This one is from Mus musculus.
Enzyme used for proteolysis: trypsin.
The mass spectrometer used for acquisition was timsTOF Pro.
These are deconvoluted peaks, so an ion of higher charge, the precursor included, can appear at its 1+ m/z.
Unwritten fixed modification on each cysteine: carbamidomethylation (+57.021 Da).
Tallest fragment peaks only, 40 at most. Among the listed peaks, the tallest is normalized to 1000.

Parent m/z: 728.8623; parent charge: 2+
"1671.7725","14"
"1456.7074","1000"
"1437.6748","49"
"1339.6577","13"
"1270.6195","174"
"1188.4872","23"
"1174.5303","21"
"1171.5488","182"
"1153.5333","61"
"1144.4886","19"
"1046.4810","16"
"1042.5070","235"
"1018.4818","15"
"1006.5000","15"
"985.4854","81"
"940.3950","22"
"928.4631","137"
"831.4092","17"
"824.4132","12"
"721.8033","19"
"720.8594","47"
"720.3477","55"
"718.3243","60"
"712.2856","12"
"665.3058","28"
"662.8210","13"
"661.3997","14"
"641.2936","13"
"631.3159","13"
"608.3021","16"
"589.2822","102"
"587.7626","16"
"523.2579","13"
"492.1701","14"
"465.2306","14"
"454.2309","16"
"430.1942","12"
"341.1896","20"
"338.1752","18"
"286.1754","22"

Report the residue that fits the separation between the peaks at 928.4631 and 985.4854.
Gap of 57.0223 observed, consistent with residue mass 57.0215 for glycine (G).

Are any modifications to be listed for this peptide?
No modifications to list.

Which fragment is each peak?
y4	589.2822
y5 +E	718.3243
y6 +L	831.4092
y7 +P	928.4631
y8 +G	985.4854
y9 +G	1042.5070
y10 +E	1171.5488
y11 +V	1270.6195
b3 +SVV	286.1754
y10-H2O	1153.5333
b5-H2O	454.2309
b7-H2O	608.3021
p-NH3++	720.3477

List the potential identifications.
SVVEGGPLEHNYR - 0.99

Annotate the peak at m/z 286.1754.
m/z 286.1754 is due to b3, that is, the first 3 residues (SVV), charge 1+.

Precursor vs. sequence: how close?
theoretical_mz=728.8626; error=-0.4 ppm.

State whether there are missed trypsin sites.
No missed sites.